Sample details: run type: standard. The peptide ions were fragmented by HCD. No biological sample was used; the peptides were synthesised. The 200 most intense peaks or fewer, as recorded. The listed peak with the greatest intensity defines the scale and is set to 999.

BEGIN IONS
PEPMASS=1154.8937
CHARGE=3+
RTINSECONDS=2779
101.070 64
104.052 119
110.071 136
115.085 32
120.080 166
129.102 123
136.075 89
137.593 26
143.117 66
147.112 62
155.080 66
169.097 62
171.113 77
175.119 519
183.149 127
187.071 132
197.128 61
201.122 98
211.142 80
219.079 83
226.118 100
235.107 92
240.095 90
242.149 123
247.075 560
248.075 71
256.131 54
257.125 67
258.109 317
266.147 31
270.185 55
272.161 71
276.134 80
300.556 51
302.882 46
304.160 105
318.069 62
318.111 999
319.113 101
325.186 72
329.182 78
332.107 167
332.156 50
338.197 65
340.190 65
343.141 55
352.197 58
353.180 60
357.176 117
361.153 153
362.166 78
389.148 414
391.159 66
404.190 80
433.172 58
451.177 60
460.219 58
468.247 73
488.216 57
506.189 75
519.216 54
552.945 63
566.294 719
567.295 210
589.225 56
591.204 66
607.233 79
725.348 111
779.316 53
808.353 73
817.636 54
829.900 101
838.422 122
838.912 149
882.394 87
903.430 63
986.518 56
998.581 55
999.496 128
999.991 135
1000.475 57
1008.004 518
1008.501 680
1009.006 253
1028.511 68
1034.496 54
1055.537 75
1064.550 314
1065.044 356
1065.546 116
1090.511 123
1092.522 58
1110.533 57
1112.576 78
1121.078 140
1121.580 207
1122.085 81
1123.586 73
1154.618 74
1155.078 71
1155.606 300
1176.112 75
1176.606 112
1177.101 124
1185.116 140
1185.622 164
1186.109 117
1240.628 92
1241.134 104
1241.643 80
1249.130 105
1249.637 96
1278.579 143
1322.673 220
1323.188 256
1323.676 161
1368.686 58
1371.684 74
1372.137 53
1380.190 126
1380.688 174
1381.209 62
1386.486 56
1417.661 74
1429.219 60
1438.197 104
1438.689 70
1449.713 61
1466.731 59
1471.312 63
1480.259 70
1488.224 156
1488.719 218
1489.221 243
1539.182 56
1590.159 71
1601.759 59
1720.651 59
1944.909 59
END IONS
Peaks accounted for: 101.070 -> immonium Q | 104.052 -> immonium M | 110.071 -> immonium H | 120.080 -> immonium F | 136.075 -> immonium Y | 143.117 -> int AV-CO | 171.113 -> int AV | 175.119 -> y1 | 183.149 -> int LP-CO | 187.071 -> int DA | 201.122 -> int VT | 211.142 -> int LP | 219.079 -> a2 | 240.095 -> int EQ-H2O | 242.149 -> int QI | 247.075 -> b2 | 257.125 -> int QQ | 258.109 -> int EQ | 272.161 -> int AVT | 276.134 -> int FQ | 304.160 -> y2 | 318.111 -> b3 | 319.113 -> b3 isotope | 332.107 -> int TDD | 332.156 -> y5-H2O(2+) | 357.176 -> int DAAV | 361.153 -> a4 | 389.148 -> b4 | 391.159 -> int DFQ | 404.190 -> int FQQ | 460.219 -> a5 | 468.247 -> int PIEQ | 488.216 -> b5 | 506.189 -> int DDFQ | 519.216 -> int DFQQ | 566.294 -> y4 | 567.295 -> y4 isotope | 829.900 -> y14-NH3(2+) | 838.422 -> y14(2+) | 882.394 -> y7 | 999.496 -> y17-NH3(2+) | 999.991 -> y17-NH3(2+) isotope | 1008.004 -> y17(2+) | 1008.501 -> y17(2+) isotope | 1009.006 -> y17(2+) 2nd isotope | 1055.537 -> y18-H2O(2+) | 1064.550 -> y18(2+) | 1065.044 -> y18(2+) isotope | 1065.546 -> y18(2+) 2nd isotope | 1112.576 -> y19-NH3(2+) | 1121.078 -> y19(2+) | 1121.580 -> y19(2+) isotope | 1122.085 -> y19(2+) 2nd isotope | 1176.112 -> y20-H2O(2+) | 1176.606 -> y20-H2O(2+) isotope | 1177.101 -> y20-H2O(2+) 2nd isotope | 1185.116 -> y20(2+) | 1185.622 -> y20(2+) isotope | 1240.628 -> y21-NH3(2+) | 1241.134 -> y21-NH3(2+) isotope | 1241.643 -> y21-NH3(2+) 2nd isotope | 1249.130 -> y21(2+) | 1249.637 -> y21(2+) isotope | 1278.579 -> y11 | 1322.673 -> y22(2+) | 1371.684 -> y23-NH3(2+) | 1380.190 -> y23(2+) | 1380.688 -> y23(2+) isotope | 1417.661 -> y12-NH3 | 1488.224 -> y25(2+) | 1488.719 -> y25(2+) isotope | 1489.221 -> y25(2+) 2nd isotope
Top hit: MDAAVTDDFQQILPIEQLRSTHASNDYVER
P(correct): 0.99
Modified residues: none | Elemental formula: C148H232N42O52S | Calculated monoisotopic mass: 3461.6521 Da | Explained intensity: 71% | Bonds covered: 17 of 29 | Neutral mass: 3461.659 Da | Residues whose order the peaks leave open: M1-D2, T6-D7, P14-E16, Q17-R19, S20-A23, S24-D26, Y27-V28